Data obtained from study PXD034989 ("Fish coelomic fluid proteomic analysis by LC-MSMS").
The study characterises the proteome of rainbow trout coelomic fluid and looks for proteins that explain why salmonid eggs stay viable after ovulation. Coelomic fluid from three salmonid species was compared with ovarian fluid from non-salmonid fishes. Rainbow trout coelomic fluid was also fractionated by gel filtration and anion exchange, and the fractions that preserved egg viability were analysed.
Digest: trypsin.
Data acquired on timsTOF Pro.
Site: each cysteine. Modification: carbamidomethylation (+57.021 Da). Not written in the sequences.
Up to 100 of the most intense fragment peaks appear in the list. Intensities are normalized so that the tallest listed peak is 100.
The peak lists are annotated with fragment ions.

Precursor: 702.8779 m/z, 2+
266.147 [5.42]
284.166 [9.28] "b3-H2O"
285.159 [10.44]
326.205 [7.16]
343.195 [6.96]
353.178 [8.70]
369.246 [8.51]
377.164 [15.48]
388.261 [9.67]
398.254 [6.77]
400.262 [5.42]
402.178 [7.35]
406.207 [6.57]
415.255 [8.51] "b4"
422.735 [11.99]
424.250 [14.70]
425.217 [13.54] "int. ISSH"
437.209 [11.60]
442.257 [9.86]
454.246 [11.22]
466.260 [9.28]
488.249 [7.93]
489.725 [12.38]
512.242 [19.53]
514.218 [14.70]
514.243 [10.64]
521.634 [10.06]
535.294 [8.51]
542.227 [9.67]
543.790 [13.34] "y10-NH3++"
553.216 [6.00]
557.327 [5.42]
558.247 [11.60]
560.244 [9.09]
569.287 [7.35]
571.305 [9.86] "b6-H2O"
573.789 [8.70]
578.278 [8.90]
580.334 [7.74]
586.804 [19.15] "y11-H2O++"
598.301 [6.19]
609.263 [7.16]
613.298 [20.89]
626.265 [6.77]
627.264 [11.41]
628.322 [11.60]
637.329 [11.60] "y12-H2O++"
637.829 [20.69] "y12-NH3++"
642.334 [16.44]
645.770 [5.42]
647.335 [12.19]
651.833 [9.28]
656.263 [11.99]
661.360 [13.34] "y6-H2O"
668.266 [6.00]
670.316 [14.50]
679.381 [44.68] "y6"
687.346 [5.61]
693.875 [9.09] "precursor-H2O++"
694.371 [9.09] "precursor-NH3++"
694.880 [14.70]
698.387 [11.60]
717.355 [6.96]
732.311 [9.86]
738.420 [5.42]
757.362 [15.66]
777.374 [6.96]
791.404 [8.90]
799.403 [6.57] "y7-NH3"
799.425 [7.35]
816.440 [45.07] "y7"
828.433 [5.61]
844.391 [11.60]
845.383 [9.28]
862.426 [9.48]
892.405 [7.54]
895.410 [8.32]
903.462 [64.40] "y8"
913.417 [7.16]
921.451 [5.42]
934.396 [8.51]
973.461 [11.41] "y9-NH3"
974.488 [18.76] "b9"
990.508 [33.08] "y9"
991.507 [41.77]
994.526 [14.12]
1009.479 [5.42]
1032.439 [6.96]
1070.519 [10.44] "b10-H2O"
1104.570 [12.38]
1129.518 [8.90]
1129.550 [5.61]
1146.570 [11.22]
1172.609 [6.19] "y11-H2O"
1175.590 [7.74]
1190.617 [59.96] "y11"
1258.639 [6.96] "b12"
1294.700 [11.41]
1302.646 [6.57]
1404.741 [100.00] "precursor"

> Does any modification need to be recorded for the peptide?
Nope.

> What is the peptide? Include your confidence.
LTSISSHTFNGLK (almost certain, 99%)

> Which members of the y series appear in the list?
y6, y7, y8, y9 and y11.

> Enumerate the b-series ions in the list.
b4, b9 and b12.

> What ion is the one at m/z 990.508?
m/z 990.508 is identified as y9, representing the last 9 residues (SSHTFNGLK), charge 1+.

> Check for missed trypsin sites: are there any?
None.